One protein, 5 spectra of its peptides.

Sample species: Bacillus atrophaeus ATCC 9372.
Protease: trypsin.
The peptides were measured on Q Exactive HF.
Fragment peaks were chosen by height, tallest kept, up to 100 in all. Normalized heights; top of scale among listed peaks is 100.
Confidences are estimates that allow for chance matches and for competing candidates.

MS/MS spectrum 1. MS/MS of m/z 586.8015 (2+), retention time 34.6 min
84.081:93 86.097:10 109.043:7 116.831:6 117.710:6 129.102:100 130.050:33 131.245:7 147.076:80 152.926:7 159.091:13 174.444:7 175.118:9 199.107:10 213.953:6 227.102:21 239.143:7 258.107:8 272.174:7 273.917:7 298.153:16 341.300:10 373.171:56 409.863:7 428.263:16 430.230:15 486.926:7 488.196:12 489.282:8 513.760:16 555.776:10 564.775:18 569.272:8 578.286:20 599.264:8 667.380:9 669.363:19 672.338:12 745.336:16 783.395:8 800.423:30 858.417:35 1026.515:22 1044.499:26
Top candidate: KWIKEDPEQ 99%
Identified fragments:
y1+ +Q: 147.076
y3+ +PE: 373.171
y4+ +D: 488.196
y6+ +KE: 745.336
y7+ +I: 858.417
y8+ +W: 1044.499
b3+ +KWI: 428.263
b6+ +KED: 800.423
b8+ +PE: 1026.515
b8++: 513.760
y1-NH3+: 130.050
y2-H2O+: 258.107
b2-NH3+: 298.153
b5-H2O+: 667.380
b6-NH3+: 783.395
precursor-NH3++: 578.286
PE-CO internal: 199.107
PE internal: 227.102
immonium K-NH3: 84.081
immonium L/I: 86.097
immonium W: 159.091

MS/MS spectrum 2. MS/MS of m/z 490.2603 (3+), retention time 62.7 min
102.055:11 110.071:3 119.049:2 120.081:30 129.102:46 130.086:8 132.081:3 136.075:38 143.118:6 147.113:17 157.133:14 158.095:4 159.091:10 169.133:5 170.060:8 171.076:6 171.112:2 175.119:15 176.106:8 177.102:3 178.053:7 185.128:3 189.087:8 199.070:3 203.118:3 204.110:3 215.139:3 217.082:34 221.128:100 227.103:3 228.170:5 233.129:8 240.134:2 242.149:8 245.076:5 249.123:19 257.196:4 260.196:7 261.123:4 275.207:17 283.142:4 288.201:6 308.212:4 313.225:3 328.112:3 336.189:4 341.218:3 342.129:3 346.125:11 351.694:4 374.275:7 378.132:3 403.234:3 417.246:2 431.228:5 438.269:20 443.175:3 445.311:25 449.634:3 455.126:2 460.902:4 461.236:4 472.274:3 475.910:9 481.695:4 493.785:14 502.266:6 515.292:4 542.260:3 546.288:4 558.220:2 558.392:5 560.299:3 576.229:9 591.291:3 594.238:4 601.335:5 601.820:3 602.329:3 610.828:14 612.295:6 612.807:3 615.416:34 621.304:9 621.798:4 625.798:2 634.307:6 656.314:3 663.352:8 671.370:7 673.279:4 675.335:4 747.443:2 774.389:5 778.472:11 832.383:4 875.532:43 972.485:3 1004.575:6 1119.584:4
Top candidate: TFTDEPYGIAVKK 99%
Identified fragments:
y1+ +K: 147.113
y2+ +K: 275.207
y3+ +V: 374.275
y4+ +A: 445.311
y5+ +I: 558.392
y6+ +G: 615.416
y6++: 308.212
y7+ +Y: 778.472
y8+ +P: 875.532
y8++: 438.269
y9+ +E: 1004.575
y10++ +D: 560.299
y11++ +T: 610.828
b2+ +TF: 249.123
b5+ +TDE: 594.238
y1-H2O+: 129.102
y1-NH3+: 130.086
y2-H2O+: 257.196
y9-H2O++: 493.785
y11-H2O++: 601.820
b5-H2O+: 576.229
b6-H2O+: 673.279
a2+: 221.128
GI-CO internal: 143.118
IA-CO internal: 157.133
GI internal: 171.112
IA internal: 185.128
TD-CO internal: 189.087
TD-H2O internal: 199.070
TD internal: 217.082
EP internal: 227.103
VK internal: 228.170
PY-CO internal: 233.129
GIA internal: 242.149
DE internal: 245.076
PY internal: 261.123
TDE-H2O internal: 328.112
GIAV internal: 341.218
DEP internal: 342.129
TDE internal: 346.125
PYGI internal: 431.228
TDEP internal: 443.175
PYGIA internal: 502.266
PYGIAV internal: 601.335
immonium E: 102.055
immonium F: 120.081
immonium Y: 136.075

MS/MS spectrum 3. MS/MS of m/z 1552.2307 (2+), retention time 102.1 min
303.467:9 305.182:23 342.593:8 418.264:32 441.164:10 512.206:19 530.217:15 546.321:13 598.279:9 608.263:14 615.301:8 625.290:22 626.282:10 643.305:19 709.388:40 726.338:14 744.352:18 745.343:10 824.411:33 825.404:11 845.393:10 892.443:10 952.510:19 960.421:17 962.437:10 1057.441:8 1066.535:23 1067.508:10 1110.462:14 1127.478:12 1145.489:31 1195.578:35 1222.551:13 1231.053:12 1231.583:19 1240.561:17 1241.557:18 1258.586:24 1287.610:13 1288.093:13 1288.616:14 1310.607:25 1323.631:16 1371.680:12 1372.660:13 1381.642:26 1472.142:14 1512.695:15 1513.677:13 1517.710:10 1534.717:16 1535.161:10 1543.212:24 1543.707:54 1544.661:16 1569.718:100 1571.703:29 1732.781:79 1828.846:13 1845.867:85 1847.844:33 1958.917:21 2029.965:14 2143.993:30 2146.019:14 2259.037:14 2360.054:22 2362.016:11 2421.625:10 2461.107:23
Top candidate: SGQGEALTTDNAILYGMADENKDYQLTGK 99%
Identified fragments:
y3+ +TGK: 305.182
y4+ +L: 418.264
y5+ +Q: 546.321
y6+ +Y: 709.388
y7+ +D: 824.411
y8+ +K: 952.510
y9+ +N: 1066.535
y10+ +E: 1195.578
y11+ +D: 1310.607
y12+ +A: 1381.642
y13+ +M: 1512.695
y14+ +G: 1569.718
y15+ +Y: 1732.781
y16+ +L: 1845.867
y17+ +I: 1958.917
y18+ +A: 2029.965
y19+ +N: 2143.993
y20+ +D: 2259.037
y21+ +T: 2360.054
y22+ +T: 2461.107
y22++: 1231.053
y23++ +L: 1287.610
b6+: 530.217
b7+ +L: 643.305
b8+ +T: 744.352
b9+ +T: 845.393
b10+ +D: 960.421
b12+ +NA: 1145.489
b13+ +I: 1258.586
b14+ +L: 1371.680
b15+ +Y: 1534.717
y16-NH3+: 1828.846
y22-NH3++: 1222.551
b5-H2O+: 441.164
b6-H2O+: 512.206
b7-H2O+: 625.290
b7-NH3+: 626.282
b8-H2O+: 726.338
b11-NH3+: 1057.441
b12-H2O+: 1127.478
b13-H2O+: 1240.561
b13-NH3+: 1241.557
b15-NH3+: 1517.710
precursor-H2O++: 1543.212
precursor-NH3++: 1543.707

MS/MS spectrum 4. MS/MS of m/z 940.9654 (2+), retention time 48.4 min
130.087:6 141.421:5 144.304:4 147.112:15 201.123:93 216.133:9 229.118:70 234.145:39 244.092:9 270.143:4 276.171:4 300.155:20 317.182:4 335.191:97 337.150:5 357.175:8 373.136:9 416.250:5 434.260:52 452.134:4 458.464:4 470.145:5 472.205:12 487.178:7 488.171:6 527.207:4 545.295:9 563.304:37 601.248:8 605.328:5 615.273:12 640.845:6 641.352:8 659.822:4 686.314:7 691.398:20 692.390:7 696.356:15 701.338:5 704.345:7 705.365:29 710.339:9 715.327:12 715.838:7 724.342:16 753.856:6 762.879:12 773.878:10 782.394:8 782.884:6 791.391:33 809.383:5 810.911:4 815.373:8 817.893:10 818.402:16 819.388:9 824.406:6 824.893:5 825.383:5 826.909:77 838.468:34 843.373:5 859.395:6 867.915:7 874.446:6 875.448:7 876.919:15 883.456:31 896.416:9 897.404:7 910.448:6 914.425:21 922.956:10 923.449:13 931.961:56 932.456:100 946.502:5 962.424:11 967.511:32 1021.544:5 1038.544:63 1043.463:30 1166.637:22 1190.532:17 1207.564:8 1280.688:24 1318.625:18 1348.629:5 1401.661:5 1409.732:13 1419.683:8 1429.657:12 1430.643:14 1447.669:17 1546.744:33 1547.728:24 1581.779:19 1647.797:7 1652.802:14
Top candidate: DIAGDENKAEFKEVTSK 99%
Identified fragments:
y1+ +K: 147.112
y2+ +S: 234.145
y3+ +T: 335.191
y4+ +V: 434.260
y5+ +E: 563.304
y6+ +K: 691.398
y7+ +F: 838.468
y8+ +E: 967.511
y9+ +A: 1038.544
y10+ +K: 1166.637
y11+ +N: 1280.688
y11++: 640.845
y12+ +E: 1409.732
y12++: 705.365
y13++ +D: 762.879
y14+ +G: 1581.779
y14++: 791.391
y15+ +A: 1652.802
y15++: 826.909
y16++ +I: 883.456
b2+ +DI: 229.118
b3+ +A: 300.155
b4+ +G: 357.175
b5+ +D: 472.205
b6+ +E: 601.248
b8+ +NK: 843.373
b9+ +A: 914.425
b10+ +E: 1043.463
b11+ +F: 1190.532
b12+ +K: 1318.625
b12++: 659.822
b13+ +E: 1447.669
b13++: 724.342
b14+ +V: 1546.744
b14++: 773.878
b15+ +T: 1647.797
b15++: 824.406
b16++ +S: 867.915
y1-NH3+: 130.087
y2-H2O+: 216.133
y3-H2O+: 317.182
y4-H2O+: 416.250
y5-H2O+: 545.295
y12-H2O++: 696.356
y14-H2O++: 782.394
y14-NH3++: 782.884
y15-H2O++: 817.893
y15-NH3++: 818.402
y16-H2O++: 874.446
b8-H2O+: 825.383
b9-H2O+: 896.416
b9-NH3+: 897.404
b13-H2O+: 1429.657
b13-NH3+: 1430.643
b13-H2O++: 715.327
b16-NH3++: 859.395
a2+: 201.123
a13+: 1419.683
precursor-H2O++: 931.961
precursor-NH3++: 932.456
EN internal: 244.092
FK internal: 276.171
AGDE internal: 373.136
y11++ M+1: 641.352

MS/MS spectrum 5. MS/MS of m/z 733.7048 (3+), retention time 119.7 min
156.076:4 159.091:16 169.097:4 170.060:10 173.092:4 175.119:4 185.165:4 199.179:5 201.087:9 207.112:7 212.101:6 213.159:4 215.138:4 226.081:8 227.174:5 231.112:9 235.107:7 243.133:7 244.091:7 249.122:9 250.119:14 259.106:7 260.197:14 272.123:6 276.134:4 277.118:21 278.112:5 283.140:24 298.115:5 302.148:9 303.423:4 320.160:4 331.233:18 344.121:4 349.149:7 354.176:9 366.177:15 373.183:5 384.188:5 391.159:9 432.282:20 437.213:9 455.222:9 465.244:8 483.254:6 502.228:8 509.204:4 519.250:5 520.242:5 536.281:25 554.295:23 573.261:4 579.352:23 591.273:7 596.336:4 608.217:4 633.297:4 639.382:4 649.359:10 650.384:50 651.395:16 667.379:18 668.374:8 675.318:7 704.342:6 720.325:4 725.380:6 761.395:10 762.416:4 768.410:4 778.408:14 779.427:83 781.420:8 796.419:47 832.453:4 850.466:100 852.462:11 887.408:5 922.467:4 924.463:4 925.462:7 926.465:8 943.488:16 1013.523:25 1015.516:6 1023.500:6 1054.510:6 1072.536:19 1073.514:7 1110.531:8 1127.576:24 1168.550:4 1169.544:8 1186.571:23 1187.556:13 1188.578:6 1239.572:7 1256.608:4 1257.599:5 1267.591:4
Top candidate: APNATVLEFENYAEAFTALK 98%
Identified fragments:
y2+ +LK: 260.197
y3+ +A: 331.233
y4+ +T: 432.282
y5+ +F: 579.352
y6+ +A: 650.384
y7+ +E: 779.427
y8+ +A: 850.466
y9+ +Y: 1013.523
y10+ +N: 1127.576
y11+ +E: 1256.608
b2+ +AP: 169.097
b3+ +N: 283.140
b4+ +A: 354.176
b5+ +T: 455.222
b6+ +V: 554.295
b7+ +L: 667.379
b8+ +E: 796.419
b9+ +F: 943.488
b10+ +E: 1072.536
b11+ +N: 1186.571
y7-NH3+: 762.416
y8-H2O+: 832.453
y10-NH3+: 1110.531
y11-NH3+: 1239.572
b5-H2O+: 437.213
b6-H2O+: 536.281
b7-H2O+: 649.359
b8-H2O+: 778.408
b9-H2O+: 925.462
b9-NH3+: 926.465
b10-H2O+: 1054.510
b11-H2O+: 1168.550
b11-NH3+: 1169.544
a7+: 639.382
AT internal: 173.092
VL-CO internal: 185.165
AE internal: 201.087
YA-CO internal: 207.112
PN internal: 212.101
VL internal: 213.159
LE-CO internal: 215.138
EN-H2O internal: 226.081
FT-H2O internal: 231.112
YA internal: 235.107
LE internal: 243.133
EN internal: 244.091
FT internal: 249.122
NY-CO internal: 250.119
EF-H2O internal: 259.106
AEA internal: 272.123
EF internal: 277.118
NY internal: 278.112
AFT-H2O internal: 302.148
AFT internal: 320.160
NYA internal: 349.149
PNAT internal: 384.188
FEN internal: 391.159
PNATV internal: 483.254
PNATVL internal: 596.336

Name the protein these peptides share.
Glutamine ABC transporter (Glutamine-binding lipoprotein) (BATR1942_11435, A0ABM5LZH1).

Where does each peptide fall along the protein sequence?
DIAGDENKAEFKEVTSK (85-101), APNATVLEFENYAEAFTALK (178-197), SGQGEALTTDNAILYGMADENKDYQLTGK (198-226), TFTDEPYGIAVKK (227-239), KWIKEDPEQ (267-275).

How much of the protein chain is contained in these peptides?
88 of 275 amino acid residues (32%).